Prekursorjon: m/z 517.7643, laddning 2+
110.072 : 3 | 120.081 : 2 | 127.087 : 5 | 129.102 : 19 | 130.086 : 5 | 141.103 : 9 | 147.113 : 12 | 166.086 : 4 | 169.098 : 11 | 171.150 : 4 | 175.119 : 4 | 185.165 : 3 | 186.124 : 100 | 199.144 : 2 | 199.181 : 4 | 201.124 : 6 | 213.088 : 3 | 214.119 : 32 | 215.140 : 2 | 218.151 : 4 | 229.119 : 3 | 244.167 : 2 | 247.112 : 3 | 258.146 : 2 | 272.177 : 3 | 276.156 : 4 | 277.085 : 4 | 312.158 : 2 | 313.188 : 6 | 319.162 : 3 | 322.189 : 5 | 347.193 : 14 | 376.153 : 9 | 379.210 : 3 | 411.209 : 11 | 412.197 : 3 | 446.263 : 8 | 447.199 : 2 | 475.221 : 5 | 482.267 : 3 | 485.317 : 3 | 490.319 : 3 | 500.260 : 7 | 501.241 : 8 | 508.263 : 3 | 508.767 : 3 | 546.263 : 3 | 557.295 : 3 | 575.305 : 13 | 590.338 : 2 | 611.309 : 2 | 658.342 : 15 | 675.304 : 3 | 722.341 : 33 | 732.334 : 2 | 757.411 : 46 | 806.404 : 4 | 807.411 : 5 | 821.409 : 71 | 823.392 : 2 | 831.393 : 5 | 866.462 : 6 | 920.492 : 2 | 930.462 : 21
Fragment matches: {"y1 +K": 147.11, "y2 +E": 276.16, "y3 +A": 347.19, "y4 +V": 446.26, "y5 +E": 575.31, "y6 +M(ox)": 722.34, "y7 +V": 821.41, "y7(2+)": 411.21, "b2 +NV": 214.12, "b3 +V": 313.19, "y1-H2O": 129.10, "y1-NH3": 130.09, "y2-H2O": 258.15, "y5-H2O": 557.30, "y6-CH4SO": 658.34, "y7-CH4SO": 757.41, "y7-CH4SO(2+)": 379.21, "a2": 186.12, "internal VV-CO": 171.15, "internal VV": 199.14, "internal EV-CO": 201.12, "internal EV": 229.12, "internal VM(ox)": 247.11, "internal M(ox)E": 277.09, "internal VM(ox)E": 376.15, "internal VVM(ox)E": 475.22}
Best hit: NVVM(ox)EVAEK (0.99)
Modifications: oxidation on M4
Calculated monoisotopic mass: 1033.5114 Da
Order taken from the database: N1-V2

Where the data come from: Organisms in this study: Nitratidesulfovibrio vulgaris str. Hildenborough and Methanococcus maripaludis S2. Sample details: treatment: monoculture; material: whole cells; medium: CCMA medium, anaerobic, 37 °C; time: stationary phase. The peptides come from proteins digested with trypsin. Fragment spectra were generated by HCD and measured on Orbitrap Exploris 480.